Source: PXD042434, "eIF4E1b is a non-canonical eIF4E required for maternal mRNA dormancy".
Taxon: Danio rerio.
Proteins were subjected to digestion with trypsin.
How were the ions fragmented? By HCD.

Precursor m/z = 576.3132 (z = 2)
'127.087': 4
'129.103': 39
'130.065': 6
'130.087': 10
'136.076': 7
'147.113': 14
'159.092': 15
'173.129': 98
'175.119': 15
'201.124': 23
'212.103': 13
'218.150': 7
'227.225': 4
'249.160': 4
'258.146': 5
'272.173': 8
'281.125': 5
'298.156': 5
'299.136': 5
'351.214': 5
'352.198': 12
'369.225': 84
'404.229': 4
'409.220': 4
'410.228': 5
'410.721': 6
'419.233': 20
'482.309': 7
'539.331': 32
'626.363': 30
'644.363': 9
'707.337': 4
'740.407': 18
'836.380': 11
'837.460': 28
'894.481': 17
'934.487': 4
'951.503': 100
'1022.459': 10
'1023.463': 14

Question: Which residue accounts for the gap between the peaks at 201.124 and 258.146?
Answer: The difference is 57.022, which corresponds to glycine (G), residue mass 57.021.

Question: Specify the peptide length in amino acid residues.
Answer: It contains 12 residues.

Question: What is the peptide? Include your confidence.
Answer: {"SLGGPNSGLPPR": "firm"}

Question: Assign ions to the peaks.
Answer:
a2: 173.129
y1: 175.119
b2: 201.124
PN internal: 212.103
b3: 258.146
y2: 272.173
PNS-H2O internal: 281.125
PNS internal: 299.136
y3-H2O: 351.214
y3-NH3: 352.198
y3: 369.225
y8-H2O 2+: 410.228
y8-NH3 2+: 410.721
y8 2+: 419.233
y4: 482.309
y5: 539.331
y6: 626.363
y7: 740.407
y8: 837.460
y9: 894.481
y10: 951.503
Probably mixed in: KWEESSWAK/2 at m/z 575.78, with y1 147.113, y2 218.150, y3 404.229, y6 707.337, y7 836.380, y8 1022.459